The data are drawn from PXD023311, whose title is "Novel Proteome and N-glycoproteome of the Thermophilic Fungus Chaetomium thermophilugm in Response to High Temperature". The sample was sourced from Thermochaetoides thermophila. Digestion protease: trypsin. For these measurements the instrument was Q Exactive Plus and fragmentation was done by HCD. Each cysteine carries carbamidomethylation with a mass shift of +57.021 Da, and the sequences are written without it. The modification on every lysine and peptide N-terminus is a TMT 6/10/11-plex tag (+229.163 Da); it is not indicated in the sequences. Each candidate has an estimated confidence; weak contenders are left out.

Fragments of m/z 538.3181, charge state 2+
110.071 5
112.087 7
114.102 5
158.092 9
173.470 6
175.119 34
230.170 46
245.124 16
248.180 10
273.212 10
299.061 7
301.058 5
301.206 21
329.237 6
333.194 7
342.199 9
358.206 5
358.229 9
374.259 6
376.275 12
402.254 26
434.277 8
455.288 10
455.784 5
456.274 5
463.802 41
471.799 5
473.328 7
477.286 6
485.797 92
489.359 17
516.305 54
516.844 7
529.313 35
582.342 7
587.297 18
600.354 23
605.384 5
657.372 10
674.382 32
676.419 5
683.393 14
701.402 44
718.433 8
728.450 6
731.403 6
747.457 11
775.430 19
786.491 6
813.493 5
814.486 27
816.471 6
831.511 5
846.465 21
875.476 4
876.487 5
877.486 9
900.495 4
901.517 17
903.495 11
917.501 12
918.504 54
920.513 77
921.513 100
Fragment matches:
112.087 R-17 immonium
158.092 y1-17
175.119 y1
230.170 tag ion
245.124 y2-17
273.212 a1
301.206 b1
358.206 y3-17
374.259 a2
402.254 b2
529.313 prec-18(2+)
582.342 b4-18
600.354 b4
674.382 y6
683.393 b5-18
701.402 b5
775.430 y7
786.491 a6
814.486 b6
901.517 b7
Peptide candidates:
1) ATPTTLSR - confident, 99%
Formula: C43[13C]4H83N12[15N]O15
Calculated monoisotopic mass: 1074.6236 Da
Error: -1.8 ppm
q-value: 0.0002
Protein match: Proline dehydrogenase (CTHT_0074640, G0SI62)
Location: 196-203
Species: Chaetomium thermophilum
Neutral mass: 1074.622 Da
Residues the ladder does not order: P3-T4